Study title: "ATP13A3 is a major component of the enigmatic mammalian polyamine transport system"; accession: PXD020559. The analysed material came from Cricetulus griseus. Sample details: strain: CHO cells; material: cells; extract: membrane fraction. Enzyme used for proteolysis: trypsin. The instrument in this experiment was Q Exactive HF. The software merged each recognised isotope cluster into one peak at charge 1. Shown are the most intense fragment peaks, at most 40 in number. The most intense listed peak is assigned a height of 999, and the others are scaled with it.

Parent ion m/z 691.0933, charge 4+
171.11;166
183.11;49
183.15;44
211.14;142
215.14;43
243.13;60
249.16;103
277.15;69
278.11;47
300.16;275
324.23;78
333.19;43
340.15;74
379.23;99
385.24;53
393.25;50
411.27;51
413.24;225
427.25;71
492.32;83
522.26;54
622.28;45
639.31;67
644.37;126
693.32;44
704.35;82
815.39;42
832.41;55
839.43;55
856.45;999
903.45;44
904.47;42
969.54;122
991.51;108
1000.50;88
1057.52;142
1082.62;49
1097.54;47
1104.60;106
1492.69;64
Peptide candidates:
- (pyro)-QVEVTVHKGDQC(cam)QLVGPAQSFHWK [0.90]
Mods: cyclisation to pyroglutamate on the N-terminus and carbamidomethylation on C12; Elemental formula: C123H185N35O36S; Cleavages seen: 8 of 23; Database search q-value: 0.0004; Protein: Plectin (LOC113834516, A0A8C2MMF7); Taxon: Cricetulus griseus; Stretches of unproven order: Q1-E3, V4-Q13, L14-V15, S20-H22, W23-K24
Assignments: {"a2": 183.11, "y2": 333.19, "b3": 340.15, "b5-H2O": 522.26, "y5": 704.35, "y6-NH3": 815.39, "y6": 832.41, "y7": 903.45, "y8": 1000.50, "y9": 1057.52, "b13": 1492.69}